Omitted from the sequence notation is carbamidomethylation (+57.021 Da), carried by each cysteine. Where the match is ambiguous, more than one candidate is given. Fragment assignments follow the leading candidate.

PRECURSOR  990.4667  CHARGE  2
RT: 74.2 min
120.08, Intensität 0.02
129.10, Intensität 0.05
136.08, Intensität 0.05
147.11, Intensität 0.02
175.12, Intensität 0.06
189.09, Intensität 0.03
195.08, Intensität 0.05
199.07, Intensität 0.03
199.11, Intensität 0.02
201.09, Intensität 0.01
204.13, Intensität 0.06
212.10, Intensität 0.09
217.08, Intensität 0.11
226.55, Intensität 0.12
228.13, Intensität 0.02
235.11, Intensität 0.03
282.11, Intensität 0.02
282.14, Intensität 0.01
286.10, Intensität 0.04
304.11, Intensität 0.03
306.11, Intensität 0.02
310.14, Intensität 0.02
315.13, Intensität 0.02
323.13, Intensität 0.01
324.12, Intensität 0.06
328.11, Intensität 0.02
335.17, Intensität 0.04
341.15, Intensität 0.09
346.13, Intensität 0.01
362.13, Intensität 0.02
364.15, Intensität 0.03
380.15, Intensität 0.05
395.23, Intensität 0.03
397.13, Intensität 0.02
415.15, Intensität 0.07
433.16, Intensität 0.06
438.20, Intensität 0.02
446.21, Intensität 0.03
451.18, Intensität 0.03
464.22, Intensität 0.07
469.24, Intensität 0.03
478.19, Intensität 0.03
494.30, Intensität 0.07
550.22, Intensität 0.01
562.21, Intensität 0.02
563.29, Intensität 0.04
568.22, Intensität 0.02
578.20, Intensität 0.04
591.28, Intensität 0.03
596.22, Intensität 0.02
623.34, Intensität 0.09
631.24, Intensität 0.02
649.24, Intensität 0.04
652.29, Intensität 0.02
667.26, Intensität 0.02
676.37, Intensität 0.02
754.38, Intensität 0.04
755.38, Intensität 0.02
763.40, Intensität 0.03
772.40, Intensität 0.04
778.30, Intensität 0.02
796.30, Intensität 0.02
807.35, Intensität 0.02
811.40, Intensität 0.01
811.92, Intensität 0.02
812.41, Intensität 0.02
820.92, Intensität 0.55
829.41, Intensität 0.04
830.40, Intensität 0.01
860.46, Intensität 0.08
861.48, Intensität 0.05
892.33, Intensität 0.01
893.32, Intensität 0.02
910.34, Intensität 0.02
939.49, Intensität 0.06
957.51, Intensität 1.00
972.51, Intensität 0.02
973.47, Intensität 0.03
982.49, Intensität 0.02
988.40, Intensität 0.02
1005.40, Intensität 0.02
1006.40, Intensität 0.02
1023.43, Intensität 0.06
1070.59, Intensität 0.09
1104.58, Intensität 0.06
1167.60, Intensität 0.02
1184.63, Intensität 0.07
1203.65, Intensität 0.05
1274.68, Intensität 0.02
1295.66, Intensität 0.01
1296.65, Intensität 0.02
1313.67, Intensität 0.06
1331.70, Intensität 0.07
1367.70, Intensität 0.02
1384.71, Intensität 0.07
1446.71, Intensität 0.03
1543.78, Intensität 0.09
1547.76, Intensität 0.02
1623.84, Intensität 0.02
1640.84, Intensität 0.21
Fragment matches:
147.11 → y1
204.13 → y2
335.17 → y3
464.22 → y4
563.29 → y5
676.37 → y6
763.40 → y7
860.46 → y8
957.51 → y9
1070.59 → y10
1184.63 → y11
1313.67 → y12
1384.71 → y13
1547.76 → y14
217.08 → b2
304.11 → b3
433.16 → b4
596.22 → b5
667.26 → b6
796.30 → b7
910.34 → b8
1023.43 → b9
129.10 → y1-H2O
446.21 → y4-H2O
939.49 → y9-H2O
1167.60 → y11-NH3
1295.66 → y12-H2O
1296.65 → y12-NH3
1367.70 → y13-NH3
830.40 → y15-NH3^2
199.07 → b2-H2O
286.10 → b3-H2O
415.15 → b4-H2O
578.20 → b5-H2O
649.24 → b6-H2O
778.30 → b7-H2O
892.33 → b8-H2O
893.32 → b8-NH3
1005.40 → b9-H2O
1006.40 → b9-NH3
189.09 → a2
568.22 → a5
201.09 → int(AE)
228.13 → int(NL)
235.11 → int(YA)
282.14 → int(PPS)
315.13 → int(AEN)
328.11 → int(ESE-H2O)
346.13 → int(ESE)
362.13 → int(SEY-H2O)
364.15 → int(EYA)
380.15 → int(SEY)
395.23 → int(LPPS)
451.18 → int(SEYA)
478.19 → int(YAEN)
494.30 → int(PPSLV)
623.34 → int(PPSLVE)
136.08 → imm. Y
First choice: SESEYAENLPPSLVEMGK - 99%
Error: -0.3 ppm; Backbone bonds with an ion: 16 of 17; Measured neutral mass: 1978.919 Da; Peptide ends: one end was not made by the enzyme

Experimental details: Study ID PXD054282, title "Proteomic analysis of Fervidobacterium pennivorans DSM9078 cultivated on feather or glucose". Source organism: Fervidobacterium pennivorans DSM 9078. Conditions of this sample: strain: DSM 9078; genome: CP003260. The digest was prepared with trypsin. Which instrument? Orbitrap Exploris 480.